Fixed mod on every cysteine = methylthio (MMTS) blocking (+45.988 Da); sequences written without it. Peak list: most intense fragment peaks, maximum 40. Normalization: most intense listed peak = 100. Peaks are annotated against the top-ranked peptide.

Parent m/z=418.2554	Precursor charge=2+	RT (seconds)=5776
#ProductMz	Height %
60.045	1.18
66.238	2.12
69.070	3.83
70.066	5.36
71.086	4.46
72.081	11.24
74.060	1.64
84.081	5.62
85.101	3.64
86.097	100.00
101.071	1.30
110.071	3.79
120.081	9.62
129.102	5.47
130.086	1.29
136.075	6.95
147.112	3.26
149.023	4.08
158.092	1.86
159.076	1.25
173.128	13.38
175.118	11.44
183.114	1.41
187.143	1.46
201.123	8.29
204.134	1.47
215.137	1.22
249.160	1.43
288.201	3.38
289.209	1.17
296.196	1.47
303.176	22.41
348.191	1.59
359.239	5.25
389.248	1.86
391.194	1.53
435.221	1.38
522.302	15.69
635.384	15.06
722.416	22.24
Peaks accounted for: 175.118 is y1 +R; 288.201 is y2 +L; 359.239 is y3 +A; 522.302 is y4 +Y; 635.384 is y5 +L; 722.416 is y6 +S; 201.123 is b2 +IS; 158.092 is y1-NH3; 183.114 is b2-H2O; 296.196 is b3-H2O; 173.128 is a2; 348.191 is int(LYA); 435.221 is int(SLYA); 60.045 is S immonium; 86.097 is L/I immonium; 136.075 is Y immonium
Assignment: ISLYALR
Probability: 99%
Chemical formula: C39H66N10O10
Monoisotopic mass: 834.4963 Da
Error: -0.1 ppm
Share of listed intensity explained: 68%
Bonds covered: 6 of 6
Taxon: Saccharomyces cerevisiae
Precursor neutral mass: 834.496 Da

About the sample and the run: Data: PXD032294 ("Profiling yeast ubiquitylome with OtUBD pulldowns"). Sample: Saccharomyces cerevisiae. Experimental condition: material: whole cell lysate, affinity pulldown eluate; medium: YPD; time: mid-exponential phase. The digestion used trypsin. The peptides were measured on Q Exactive.